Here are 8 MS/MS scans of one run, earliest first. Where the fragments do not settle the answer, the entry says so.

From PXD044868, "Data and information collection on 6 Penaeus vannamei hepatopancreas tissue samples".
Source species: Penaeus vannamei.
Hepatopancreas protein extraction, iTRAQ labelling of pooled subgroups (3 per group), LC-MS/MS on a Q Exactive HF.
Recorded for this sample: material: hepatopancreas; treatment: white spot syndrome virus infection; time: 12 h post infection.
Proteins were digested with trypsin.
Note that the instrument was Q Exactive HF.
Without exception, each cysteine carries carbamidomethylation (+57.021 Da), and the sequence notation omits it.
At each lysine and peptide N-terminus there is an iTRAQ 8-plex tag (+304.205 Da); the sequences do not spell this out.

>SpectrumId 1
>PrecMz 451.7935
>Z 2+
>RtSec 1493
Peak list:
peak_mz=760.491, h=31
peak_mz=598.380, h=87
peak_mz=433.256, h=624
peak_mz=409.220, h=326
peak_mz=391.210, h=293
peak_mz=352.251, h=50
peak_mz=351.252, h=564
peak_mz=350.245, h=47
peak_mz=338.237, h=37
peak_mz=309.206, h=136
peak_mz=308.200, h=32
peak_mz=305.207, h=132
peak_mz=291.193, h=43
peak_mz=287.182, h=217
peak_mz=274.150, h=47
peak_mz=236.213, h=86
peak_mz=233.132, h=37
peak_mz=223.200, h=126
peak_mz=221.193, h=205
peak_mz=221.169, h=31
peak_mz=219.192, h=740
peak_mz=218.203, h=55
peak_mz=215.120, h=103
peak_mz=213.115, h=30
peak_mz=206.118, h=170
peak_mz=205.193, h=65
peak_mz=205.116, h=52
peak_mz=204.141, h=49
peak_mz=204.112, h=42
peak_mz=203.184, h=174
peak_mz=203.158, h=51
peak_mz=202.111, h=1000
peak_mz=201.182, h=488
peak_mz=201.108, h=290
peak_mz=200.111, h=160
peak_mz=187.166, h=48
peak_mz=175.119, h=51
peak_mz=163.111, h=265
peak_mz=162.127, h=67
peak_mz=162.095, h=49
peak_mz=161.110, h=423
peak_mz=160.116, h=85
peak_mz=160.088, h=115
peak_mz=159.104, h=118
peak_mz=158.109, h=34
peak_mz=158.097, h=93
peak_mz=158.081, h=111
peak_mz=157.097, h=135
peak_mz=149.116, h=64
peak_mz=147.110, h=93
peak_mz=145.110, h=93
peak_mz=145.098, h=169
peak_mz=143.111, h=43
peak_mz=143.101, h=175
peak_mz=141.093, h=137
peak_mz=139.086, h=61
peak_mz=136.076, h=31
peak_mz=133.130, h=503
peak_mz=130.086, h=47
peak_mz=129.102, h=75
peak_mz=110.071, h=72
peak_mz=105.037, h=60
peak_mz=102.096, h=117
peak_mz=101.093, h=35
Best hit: unidentified

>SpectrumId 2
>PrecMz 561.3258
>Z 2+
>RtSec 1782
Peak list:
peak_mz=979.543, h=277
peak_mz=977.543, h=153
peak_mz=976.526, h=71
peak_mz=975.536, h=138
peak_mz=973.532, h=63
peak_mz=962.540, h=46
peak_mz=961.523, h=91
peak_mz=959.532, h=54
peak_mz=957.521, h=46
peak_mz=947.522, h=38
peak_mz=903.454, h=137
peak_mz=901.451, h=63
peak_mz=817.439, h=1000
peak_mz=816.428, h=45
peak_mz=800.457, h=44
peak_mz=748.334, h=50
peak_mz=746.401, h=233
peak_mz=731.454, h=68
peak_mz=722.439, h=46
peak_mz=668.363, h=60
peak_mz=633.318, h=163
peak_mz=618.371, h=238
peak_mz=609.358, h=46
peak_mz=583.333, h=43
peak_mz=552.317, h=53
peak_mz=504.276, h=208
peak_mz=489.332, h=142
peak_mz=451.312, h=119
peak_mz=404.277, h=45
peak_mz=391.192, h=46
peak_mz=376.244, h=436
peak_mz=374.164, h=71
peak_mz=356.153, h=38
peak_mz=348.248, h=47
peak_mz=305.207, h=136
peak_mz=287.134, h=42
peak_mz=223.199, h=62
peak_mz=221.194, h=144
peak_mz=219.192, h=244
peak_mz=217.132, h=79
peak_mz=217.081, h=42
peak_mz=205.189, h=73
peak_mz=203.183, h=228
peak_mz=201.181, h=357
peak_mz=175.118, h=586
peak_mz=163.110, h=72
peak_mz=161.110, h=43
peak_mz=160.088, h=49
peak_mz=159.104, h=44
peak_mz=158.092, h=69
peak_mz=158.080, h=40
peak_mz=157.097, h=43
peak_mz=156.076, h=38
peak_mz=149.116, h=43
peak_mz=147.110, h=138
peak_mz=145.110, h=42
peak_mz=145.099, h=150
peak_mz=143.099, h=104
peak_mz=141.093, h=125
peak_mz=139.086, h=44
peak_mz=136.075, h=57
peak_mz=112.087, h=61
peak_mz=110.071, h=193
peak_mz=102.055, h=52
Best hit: AIELSER (0.60)
Fragment ions: 175.118 y1; 376.244 b1; 618.371 b3; 746.401 y6; 504.276 y4; 633.318 y5; 489.332 b2; 374.164 y3-NH3; 158.092 y1-NH3; 731.454 b4; 112.087 immonium R-NH3; 552.317 precursor-H2O++; 102.055 immonium E; 348.248 a1; 391.192 y3; 287.134 y2-NH3; 947.522 b6

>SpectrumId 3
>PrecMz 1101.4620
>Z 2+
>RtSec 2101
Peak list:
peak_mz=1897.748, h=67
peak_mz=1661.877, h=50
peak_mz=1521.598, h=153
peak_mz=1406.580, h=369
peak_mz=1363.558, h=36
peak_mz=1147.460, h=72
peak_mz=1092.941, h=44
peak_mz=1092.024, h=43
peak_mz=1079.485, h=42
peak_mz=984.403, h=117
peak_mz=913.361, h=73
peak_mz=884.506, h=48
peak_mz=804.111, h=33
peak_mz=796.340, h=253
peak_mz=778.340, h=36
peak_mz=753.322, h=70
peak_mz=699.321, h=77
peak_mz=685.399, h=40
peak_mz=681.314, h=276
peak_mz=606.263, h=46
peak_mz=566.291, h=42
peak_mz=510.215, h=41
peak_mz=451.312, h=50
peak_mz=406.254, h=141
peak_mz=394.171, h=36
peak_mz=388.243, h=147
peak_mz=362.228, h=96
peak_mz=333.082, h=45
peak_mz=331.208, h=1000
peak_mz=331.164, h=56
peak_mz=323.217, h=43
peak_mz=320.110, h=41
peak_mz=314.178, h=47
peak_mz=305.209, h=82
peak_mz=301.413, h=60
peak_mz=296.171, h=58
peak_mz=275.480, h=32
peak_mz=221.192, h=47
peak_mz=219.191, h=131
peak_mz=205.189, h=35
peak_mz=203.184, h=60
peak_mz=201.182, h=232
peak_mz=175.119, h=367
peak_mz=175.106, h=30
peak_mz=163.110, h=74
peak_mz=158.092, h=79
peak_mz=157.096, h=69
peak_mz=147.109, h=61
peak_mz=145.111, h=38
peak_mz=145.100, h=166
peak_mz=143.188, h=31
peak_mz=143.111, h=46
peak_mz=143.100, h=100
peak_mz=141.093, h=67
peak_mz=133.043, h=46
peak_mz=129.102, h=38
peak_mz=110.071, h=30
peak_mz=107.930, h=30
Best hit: TCDDGTTYACFCDGVR (0.99)
Elemental formula: C82[13C]7H136N25[15N]O33S3
Bond coverage: 11 of 15
Fragment ions: 331.208 y3; 1406.580 y12; 175.119 y1; 681.314 b3; 796.340 b4; 1521.598 y13; 406.254 b1; 984.403 y8; 305.209 tag ion; 158.092 y1-NH3; 913.361 y7; 1147.460 y9; 753.322 y6; 157.096 internal GV; 314.178 y3-NH3; 606.263 y5; 133.043 immonium C(cam); 333.082 internal CDG; 1092.941 precursor-NH3++; 566.291 b2; 129.102 internal GV-CO; 778.340 b4-H2O

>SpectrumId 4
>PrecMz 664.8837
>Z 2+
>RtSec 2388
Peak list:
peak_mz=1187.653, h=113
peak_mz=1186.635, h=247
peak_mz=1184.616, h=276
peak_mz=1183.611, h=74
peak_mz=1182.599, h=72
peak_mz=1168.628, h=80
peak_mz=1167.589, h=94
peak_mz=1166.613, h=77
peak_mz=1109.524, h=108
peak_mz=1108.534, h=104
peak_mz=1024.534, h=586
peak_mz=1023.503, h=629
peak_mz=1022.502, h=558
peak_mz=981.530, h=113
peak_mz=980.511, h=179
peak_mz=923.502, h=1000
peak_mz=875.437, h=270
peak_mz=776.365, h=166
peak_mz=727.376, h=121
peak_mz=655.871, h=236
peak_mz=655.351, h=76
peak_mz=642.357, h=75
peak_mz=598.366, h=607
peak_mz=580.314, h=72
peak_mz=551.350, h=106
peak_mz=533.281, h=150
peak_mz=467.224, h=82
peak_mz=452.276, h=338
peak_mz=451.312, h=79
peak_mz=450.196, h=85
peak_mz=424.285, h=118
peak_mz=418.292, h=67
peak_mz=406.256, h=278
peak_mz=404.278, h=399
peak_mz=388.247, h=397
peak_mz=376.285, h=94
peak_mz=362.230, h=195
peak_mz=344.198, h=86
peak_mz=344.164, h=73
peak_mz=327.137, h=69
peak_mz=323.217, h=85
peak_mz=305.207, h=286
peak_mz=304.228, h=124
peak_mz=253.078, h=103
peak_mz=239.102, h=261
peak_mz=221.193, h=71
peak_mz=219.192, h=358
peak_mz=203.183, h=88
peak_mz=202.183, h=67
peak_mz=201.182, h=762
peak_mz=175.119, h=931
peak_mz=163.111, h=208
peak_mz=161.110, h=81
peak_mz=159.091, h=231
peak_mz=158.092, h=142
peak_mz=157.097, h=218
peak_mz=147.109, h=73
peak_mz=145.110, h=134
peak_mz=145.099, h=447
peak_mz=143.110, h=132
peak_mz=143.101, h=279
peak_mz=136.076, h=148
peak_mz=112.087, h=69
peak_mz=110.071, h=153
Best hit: TPVFIYER (0.80)
Fragment ions: 923.502 y7; 175.119 y1; 406.256 b1; 655.871 precursor-H2O++; 136.076 immonium Y; 158.092 y1-NH3; 727.376 y5; 344.198 internal PVF; 450.196 y3-NH3; 467.224 y3; 580.314 y4; 112.087 immonium R-NH3

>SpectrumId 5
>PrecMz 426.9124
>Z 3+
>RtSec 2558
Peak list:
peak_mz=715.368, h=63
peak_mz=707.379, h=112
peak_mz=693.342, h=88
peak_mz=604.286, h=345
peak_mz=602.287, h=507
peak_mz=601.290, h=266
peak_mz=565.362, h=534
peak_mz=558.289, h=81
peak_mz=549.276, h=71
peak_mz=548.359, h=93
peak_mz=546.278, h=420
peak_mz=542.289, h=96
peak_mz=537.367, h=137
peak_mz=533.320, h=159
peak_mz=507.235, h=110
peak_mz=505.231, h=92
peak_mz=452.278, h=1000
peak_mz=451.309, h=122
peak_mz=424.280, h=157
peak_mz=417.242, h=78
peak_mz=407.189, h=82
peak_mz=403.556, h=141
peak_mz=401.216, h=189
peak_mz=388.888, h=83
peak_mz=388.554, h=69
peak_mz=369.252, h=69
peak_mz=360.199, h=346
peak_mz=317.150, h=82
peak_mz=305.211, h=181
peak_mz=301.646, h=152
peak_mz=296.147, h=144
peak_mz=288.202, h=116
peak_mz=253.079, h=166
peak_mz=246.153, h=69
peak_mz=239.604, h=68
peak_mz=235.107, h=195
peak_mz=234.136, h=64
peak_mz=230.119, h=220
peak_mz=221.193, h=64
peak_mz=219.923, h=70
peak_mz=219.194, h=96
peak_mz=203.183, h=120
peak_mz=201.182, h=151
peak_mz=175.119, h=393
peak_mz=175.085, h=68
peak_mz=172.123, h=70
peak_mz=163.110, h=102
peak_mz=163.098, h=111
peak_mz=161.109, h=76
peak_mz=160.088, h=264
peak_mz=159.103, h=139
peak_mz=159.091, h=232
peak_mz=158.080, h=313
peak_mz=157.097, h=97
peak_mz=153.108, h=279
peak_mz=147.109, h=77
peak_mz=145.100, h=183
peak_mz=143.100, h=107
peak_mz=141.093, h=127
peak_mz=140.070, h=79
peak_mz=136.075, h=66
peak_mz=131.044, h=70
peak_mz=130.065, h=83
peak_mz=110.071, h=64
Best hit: none found

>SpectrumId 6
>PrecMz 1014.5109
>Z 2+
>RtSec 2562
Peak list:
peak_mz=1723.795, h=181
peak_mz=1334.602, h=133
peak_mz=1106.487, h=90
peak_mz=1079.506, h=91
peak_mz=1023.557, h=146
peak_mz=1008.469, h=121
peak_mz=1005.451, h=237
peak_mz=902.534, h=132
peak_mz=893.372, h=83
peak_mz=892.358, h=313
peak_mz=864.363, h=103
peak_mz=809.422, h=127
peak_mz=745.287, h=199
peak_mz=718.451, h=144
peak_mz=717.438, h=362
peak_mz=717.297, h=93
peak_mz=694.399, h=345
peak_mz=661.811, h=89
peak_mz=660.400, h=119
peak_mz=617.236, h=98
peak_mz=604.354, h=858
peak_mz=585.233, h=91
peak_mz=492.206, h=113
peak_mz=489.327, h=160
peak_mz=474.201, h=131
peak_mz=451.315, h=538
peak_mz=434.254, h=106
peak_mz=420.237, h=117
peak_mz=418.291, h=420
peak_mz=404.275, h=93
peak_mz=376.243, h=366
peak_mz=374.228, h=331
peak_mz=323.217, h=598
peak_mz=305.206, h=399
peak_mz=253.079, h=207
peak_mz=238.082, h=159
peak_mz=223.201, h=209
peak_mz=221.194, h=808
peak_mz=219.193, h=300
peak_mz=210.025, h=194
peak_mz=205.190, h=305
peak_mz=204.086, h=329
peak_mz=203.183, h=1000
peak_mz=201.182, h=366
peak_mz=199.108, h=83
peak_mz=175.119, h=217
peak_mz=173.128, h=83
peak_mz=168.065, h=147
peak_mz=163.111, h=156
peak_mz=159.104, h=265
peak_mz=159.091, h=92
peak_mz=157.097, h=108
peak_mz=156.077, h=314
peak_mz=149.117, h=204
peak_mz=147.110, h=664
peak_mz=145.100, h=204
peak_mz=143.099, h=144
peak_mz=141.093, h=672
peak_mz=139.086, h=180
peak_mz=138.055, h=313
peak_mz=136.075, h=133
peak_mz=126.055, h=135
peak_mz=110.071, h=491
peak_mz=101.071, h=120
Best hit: no reliable match

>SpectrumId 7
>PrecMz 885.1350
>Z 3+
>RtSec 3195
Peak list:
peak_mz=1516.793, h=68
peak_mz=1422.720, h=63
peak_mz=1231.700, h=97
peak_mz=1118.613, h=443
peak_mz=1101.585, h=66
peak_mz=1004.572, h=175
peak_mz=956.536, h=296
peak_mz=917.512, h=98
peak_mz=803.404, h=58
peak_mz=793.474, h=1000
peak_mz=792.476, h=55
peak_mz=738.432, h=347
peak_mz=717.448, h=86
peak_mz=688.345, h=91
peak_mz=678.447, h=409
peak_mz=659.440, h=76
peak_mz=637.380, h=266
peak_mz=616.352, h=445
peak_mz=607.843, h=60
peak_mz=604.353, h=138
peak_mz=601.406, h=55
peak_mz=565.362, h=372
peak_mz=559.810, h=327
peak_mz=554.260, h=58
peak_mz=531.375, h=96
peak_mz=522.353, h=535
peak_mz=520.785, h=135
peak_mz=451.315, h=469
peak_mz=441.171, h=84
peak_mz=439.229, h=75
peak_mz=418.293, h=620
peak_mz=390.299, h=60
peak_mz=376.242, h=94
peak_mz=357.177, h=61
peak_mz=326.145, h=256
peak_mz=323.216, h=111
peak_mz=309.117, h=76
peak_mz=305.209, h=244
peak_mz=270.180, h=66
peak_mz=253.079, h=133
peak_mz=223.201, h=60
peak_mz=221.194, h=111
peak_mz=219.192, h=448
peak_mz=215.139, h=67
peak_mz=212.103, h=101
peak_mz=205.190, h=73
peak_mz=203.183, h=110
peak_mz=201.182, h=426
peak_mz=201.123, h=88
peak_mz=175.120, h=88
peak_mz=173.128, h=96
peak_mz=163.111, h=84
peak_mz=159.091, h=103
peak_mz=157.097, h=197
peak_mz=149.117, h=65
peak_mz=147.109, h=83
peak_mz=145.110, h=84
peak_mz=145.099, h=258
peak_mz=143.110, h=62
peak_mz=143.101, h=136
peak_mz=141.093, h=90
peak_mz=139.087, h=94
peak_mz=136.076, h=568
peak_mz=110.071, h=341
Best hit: LFIDPNNIESSYAFTDAK (0.99)
Elemental formula: C107[13C]14H185N27[15N]2O37
Bond coverage: 12 of 17
Fragment ions: 793.474 b4; 418.293 b1; 136.076 immonium Y; 522.353 y2; 451.315 y1; 1118.613 b7; 678.447 b3; 565.362 b2; 738.432 y4; 956.536 y6; 637.380 y3; 326.145 internal PNN; 1004.572 b6; 212.103 internal PN; 1231.700 b8; 441.171 internal DPNN; 439.229 internal PNNI; 1516.793 b11-H2O; 1101.585 b7-NH3; 1422.720 y10; 357.177 internal NIE; 390.299 a1

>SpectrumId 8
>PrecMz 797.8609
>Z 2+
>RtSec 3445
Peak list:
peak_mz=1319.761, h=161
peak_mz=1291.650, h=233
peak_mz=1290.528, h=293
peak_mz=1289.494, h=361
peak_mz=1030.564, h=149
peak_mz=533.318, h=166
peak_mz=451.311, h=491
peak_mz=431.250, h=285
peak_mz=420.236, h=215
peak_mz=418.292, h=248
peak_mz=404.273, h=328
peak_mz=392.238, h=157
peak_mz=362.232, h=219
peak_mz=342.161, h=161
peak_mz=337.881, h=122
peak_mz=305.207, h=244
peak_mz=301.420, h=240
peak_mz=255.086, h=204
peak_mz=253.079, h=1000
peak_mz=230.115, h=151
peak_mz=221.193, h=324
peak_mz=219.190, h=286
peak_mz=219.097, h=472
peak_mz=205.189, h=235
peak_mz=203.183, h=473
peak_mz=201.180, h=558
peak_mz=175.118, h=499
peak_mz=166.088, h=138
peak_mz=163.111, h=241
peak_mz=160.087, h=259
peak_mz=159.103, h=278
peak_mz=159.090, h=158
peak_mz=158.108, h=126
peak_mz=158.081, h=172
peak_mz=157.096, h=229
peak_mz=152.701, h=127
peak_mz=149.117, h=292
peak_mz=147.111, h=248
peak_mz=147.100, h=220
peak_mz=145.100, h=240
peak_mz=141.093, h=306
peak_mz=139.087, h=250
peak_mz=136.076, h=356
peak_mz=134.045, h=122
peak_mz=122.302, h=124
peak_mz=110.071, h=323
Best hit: unidentified